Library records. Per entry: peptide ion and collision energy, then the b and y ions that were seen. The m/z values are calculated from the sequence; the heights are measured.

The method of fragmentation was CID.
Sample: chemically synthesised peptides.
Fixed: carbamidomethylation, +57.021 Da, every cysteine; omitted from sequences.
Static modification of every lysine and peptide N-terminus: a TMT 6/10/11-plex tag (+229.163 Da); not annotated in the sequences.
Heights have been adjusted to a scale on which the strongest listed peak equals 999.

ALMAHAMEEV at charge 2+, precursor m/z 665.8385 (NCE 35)
358.16	20	y6++
376.17	20	y3
377.22	280	b5++
412.74	490	b6++
414.29	20	b2
478.26	220	b7++
507.21	30	y4
542.78	849	b8++
545.33	60	b3
578.25	20	y5
607.30	999	b9++
616.37	320	b4
715.31	30	y6
753.43	190	b5
786.35	10	y7
824.47	160	b6
955.51	70	b7
1084.55	10	b8

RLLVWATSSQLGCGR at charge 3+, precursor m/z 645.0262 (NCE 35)
232.14	33	y2
250.18	33	b2++
306.72	67	b3++
356.26	133	b4++
386.27	83	b1
389.19	17	y7++
392.17	67	y3
432.70	67	y8++
449.19	999	y4
483.23	33	y9++
484.82	699	b6++
499.36	150	b2
518.75	33	y10++
535.34	633	b7++
562.28	649	y5
578.86	466	b8++
611.79	83	y11++
612.44	233	b3
622.37	200	b9++
661.32	50	y12++
686.40	799	b10++
690.34	250	y6
711.51	283	b4
717.86	166	y13++
742.94	500	b11++
771.45	266	b12++
774.40	33	y14++
777.37	616	y7
851.47	216	b13++
864.40	549	y8
879.98	183	b14++
897.59	166	b5
965.45	416	y9
968.62	183	b6
1036.48	183	y10
1069.67	50	b7
1156.70	33	b8
1222.56	67	y11
1243.74	17	b9

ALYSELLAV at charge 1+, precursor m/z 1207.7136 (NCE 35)
414.29	40	b2
415.29	20	y4
577.35	70	b3
664.39	50	b4
793.43	240	b5
794.43	410	y7
906.51	360	b6
907.51	999	y8
1019.60	330	b7
1090.63	200	b8

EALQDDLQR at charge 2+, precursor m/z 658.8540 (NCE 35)
303.18	20	y2
359.21	170	b1
416.26	819	y3
430.25	150	b2
531.29	769	y4
543.33	210	b3
646.32	50	y5
671.39	120	b4
774.37	80	y6
786.42	749	b5
887.46	100	y7
901.45	999	b6
958.50	200	y8
1014.53	140	b7
1142.59	140	b8

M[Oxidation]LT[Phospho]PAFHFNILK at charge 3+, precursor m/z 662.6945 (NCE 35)
358.75	10	y4++
376.28	410	y1
377.21	110	b1
432.28	30	y5++
489.36	999	y2
490.29	260	b2
500.81	350	y6++
562.26	280	b7++
574.34	599	y7++
602.44	370	y3
635.80	649	b8++
671.30	30	b3
692.82	330	b9++
716.49	819	y4
748.90	20	y10++
749.36	430	b10++
805.90	140	b11++
839.39	120	b5
863.56	689	y5
986.46	170	b6
1000.61	70	y6
1123.52	20	b7
1147.68	20	y7

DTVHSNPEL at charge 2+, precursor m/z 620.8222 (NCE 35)
261.14	20	y2
341.69	110	b4++
345.20	40	b1
358.20	619	y3
385.21	70	b5++
442.23	300	b6++
446.24	40	b2
472.24	80	y4
490.75	270	b7++
545.31	220	b3
555.27	709	b8++
559.27	30	y5
682.37	370	b4
696.33	80	y6
769.40	220	b5
883.45	999	b6
896.45	10	y8

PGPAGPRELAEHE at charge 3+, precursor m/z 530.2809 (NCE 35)
285.12	50	y2
384.24	10	b2
431.76	20	b7++
442.22	20	y7++
481.30	490	b3
485.20	30	y4
496.28	20	b8++
519.25	20	y9++
552.33	50	b4
588.34	130	b10++
598.28	10	y5
609.36	20	b5
652.86	999	b11++
721.39	80	b12++

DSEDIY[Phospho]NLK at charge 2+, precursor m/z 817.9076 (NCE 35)
345.20	569	b1
376.28	370	y1
432.23	100	b2
489.36	180	y2
561.27	310	b3
602.30	20	y7++
603.40	120	y3
645.81	10	y8++
676.30	999	b4
789.38	220	b5
846.43	210	y4
959.52	759	y5
1032.41	80	b6
1074.54	370	y6
1146.46	120	b7
1203.59	40	y7
1259.54	260	b8
1290.62	709	y8

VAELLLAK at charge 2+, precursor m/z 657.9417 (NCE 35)
329.24	440	b1
376.28	609	y1
400.28	280	b2
447.31	999	y2
458.31	30	y6++
529.32	749	b3
560.40	909	y3
642.40	829	b4
673.48	559	y4
755.49	899	b5
786.57	559	y5
868.57	699	b6
915.61	370	y6
939.61	370	b7
986.64	779	y7

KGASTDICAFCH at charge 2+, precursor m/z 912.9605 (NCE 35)
316.11	100	y2
463.18	30	y3
509.80	180	b6++
534.21	60	y4
566.34	20	b7++
587.43	140	b1
619.75	40	y11++
644.45	40	b2
646.36	230	b8++
681.88	549	b9++
694.24	190	y5
715.49	90	b3
755.41	629	b10++
802.52	80	b4
807.33	420	y6
835.43	999	b11++
903.57	280	b5
1018.59	679	b6
1110.43	50	y9
1131.68	250	b7
1238.49	90	y11
1291.71	100	b8
1362.75	160	b9
1509.81	240	b10
1669.84	120	b11

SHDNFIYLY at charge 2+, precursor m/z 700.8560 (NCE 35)
295.17	20	y2
415.70	50	b5++
458.23	60	y3
472.25	260	b6++
553.78	999	b7++
610.32	260	b8++
683.33	10	b4
830.40	30	b5
943.48	130	b6
1106.55	50	b7

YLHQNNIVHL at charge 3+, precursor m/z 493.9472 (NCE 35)
269.16	307	y2
322.19	138	b3++
368.23	108	y3
386.22	231	b4++
393.23	77	b1
419.23	123	y7++
443.24	154	b5++
481.31	46	y4
487.76	15	y8++
500.26	246	b6++
506.32	184	b2
544.30	46	y9++
556.81	999	b7++
595.36	77	y5
606.34	968	b8++
643.38	400	b3
674.87	338	b9++
709.40	169	y6
837.46	61	y7

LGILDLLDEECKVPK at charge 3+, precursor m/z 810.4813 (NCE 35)
343.25	80	b1
376.28	140	y1
400.28	80	b2
465.33	50	y4++
473.33	679	y2
513.36	160	b3
545.35	180	y5++
572.40	120	y3
609.87	220	y6++
626.44	90	b4
674.39	999	y7++
731.90	110	y8++
741.47	539	b5
788.44	140	y9++
844.99	639	y10++
854.55	100	b6
902.50	170	y11++
929.65	529	y4
959.04	260	y12++
967.64	100	b7
979.06	420	b13++
1015.58	60	y13++
1027.58	40	b14++
1044.09	200	y14++
1082.67	430	b8
1089.69	30	y5
1211.71	70	b9
1218.73	20	y6
1340.75	80	b10
1347.77	20	y7
1462.80	40	y8
1500.78	20	b11
1803.99	10	y11
1957.11	20	b13

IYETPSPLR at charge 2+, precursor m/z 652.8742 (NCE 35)
343.25	400	b1
385.26	90	y3
472.29	10	y4
506.32	200	b2
569.34	220	y5
635.36	999	b3
670.39	839	y6
736.41	430	b4
799.43	160	y7
833.46	20	b5
920.49	390	b6
962.49	759	y8
1130.63	280	b8